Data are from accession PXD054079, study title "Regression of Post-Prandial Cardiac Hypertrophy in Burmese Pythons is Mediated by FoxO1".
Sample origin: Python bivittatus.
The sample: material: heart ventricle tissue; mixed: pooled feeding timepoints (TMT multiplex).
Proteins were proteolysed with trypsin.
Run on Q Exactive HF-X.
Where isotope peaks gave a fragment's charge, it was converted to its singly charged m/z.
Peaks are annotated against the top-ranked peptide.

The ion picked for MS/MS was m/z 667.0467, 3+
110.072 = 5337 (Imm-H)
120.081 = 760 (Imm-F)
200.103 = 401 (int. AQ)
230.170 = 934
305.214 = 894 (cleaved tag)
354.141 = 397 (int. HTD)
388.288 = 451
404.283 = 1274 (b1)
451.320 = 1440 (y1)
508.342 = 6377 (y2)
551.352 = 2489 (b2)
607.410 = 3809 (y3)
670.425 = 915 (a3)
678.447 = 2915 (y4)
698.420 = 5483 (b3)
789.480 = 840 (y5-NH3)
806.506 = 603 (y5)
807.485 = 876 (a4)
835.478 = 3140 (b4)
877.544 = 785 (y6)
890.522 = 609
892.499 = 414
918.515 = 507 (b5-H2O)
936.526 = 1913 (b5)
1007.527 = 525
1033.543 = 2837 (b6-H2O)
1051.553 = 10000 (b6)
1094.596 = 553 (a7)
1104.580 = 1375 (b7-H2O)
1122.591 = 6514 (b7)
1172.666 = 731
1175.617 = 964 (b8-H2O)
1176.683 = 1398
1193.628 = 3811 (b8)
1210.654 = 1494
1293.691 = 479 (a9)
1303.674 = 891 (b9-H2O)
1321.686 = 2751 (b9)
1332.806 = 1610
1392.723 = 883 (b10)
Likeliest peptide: (tmtpro)-VFFHTDAAQAVGK(tmtpro)
Match confidence: 0.99
Modifications: a TMTpro tag on the N-terminus and a TMTpro tag on K13
Formula: C80[13C]14H145N19[15N]4O24
Calculated mass: 1998.1184 Da
Error: -0.1 ppm
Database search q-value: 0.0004
Neutral mass: 1998.118 Da
Residues whose order the peaks leave open: none